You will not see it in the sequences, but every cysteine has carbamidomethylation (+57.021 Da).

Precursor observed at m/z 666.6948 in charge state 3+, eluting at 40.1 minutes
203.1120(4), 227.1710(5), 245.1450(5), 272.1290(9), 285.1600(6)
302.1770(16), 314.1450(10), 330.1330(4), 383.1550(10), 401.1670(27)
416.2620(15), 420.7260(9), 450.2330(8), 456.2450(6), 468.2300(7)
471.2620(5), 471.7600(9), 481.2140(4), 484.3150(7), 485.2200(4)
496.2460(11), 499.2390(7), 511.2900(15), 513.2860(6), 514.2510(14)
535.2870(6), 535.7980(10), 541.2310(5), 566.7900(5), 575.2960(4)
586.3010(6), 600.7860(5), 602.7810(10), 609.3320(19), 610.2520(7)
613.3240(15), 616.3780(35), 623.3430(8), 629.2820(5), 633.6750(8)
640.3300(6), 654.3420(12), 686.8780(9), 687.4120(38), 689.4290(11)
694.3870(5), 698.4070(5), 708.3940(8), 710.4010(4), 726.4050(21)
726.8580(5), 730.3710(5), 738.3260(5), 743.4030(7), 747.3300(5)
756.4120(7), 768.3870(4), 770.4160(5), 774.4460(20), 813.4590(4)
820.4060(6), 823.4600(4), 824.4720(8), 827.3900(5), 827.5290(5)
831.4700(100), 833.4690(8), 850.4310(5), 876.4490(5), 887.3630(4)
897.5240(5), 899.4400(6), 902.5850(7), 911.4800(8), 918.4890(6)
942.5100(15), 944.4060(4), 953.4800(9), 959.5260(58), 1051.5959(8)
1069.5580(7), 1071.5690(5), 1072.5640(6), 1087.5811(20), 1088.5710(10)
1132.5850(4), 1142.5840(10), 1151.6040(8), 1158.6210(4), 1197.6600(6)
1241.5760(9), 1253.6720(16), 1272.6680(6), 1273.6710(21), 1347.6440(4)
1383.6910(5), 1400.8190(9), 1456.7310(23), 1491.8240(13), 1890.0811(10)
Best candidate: EAAEIIVNAQQGSASLLQR [firm]
Modified residues: none
Molecular formula: C84H144N26O30
Error: +4.2 ppm
Matched intensity: 43%
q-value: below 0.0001
Precursor neutral mass: 1997.063 Da
Peak assignments:
831.4700: y8
959.5260: y9
687.4120: y6
616.3780: y5
401.1670: b4
726.4050: b7
1087.5811: y10
774.4460: y7
942.5100: y9-NH3
416.2620: y3
514.2510: b5
496.2460: b5-H2O
314.1450: internal-NAQ
383.1550: b4-H2O
911.4800: b9
708.3940: b7-H2O
535.2870: y10-H2O++
1272.6680: y12
698.4070: a7
471.2620: y9-H2O++
1158.6210: y11
813.4590: y8-H2O

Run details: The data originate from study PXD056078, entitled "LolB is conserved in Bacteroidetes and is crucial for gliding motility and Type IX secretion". Organism of origin: Flavobacterium johnsoniae. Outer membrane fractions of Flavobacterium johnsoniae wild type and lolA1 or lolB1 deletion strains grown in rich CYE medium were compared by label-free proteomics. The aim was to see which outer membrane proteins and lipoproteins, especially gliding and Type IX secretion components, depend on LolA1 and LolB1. Protein cleavage by trypsin. What were the spectra measured on? timsTOF Pro.